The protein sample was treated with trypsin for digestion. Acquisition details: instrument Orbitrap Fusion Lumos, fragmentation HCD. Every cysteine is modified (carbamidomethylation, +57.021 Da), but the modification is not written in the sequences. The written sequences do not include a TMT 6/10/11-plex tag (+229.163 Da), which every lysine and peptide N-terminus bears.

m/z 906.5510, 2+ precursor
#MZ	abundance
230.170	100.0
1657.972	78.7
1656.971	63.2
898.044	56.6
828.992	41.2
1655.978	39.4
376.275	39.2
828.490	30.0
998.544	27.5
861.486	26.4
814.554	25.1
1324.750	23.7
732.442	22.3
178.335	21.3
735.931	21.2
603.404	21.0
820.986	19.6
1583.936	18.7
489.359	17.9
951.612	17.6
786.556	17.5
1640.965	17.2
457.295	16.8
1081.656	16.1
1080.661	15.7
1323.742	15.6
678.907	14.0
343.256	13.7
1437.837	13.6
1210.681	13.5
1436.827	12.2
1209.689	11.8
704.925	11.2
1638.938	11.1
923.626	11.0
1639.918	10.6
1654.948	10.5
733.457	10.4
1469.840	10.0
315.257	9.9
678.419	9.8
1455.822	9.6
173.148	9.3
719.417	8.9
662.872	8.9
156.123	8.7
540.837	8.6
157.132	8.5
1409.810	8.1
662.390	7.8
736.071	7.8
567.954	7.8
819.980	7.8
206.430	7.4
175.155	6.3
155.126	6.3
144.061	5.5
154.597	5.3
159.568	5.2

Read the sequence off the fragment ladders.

Given a precursor m/z of 906.5510 and a charge of 2+, the neutral mass equals 1811.087 Da.

The y series is read from the C-terminus and starts from water plus a proton (19.018):
y1 376.275: +357.257 = K(+229.16)
y2 489.359: +113.084 = L/I
y3 603.404: +114.045 = N
y4 732.442: +129.038 = E
y5 861.486: +129.044 = E
y6 998.544: +137.058 = H
y8 1469.840: +471.296 = tentatively K(+229.16) + N, order unknown
Subtracting the last y ion from MH+: 342.25 = L/I with the terminal +229.16

b series, read from the N-terminus, beginning at a proton (1.007):
b1 343.256: +342.249 = L/I with the terminal +229.16
b2 457.295: +114.039 = N
b3 814.554: +357.259 = K(+229.16)
b4 951.612: +137.058 = H
b5 1080.661: +129.049 = E
b6 1209.689: +129.028 = E
b7 1323.742: +114.053 = N
b8 1436.827: +113.085 = L/I
Last b ion to MH+ minus water: 357.26 = K(+229.16)

Result: LNKHEENLK, 1811.087 Da (calculated). Note that the steps do not separate L from I.

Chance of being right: 0.99
Annotation: 230.17 is whole tag, 315.26 is a1, 343.26 is b1, 376.28 is y1, 457.30 is b2, 489.36 is y2, 540.84 is b5(2+), 603.40 is y3, 732.44 is y4, 786.56 is a3, 814.55 is b3, 861.49 is y5, 898.04 is parent-17(2+), 951.61 is b4, 998.54 is y6, 1080.66 is b5, 1081.66 is b5 13C, 1209.69 is b6, 1323.74 is b7, 1324.75 is b7 13C, 1436.83 is b8, 1437.84 is b8 13C, 1469.84 is y8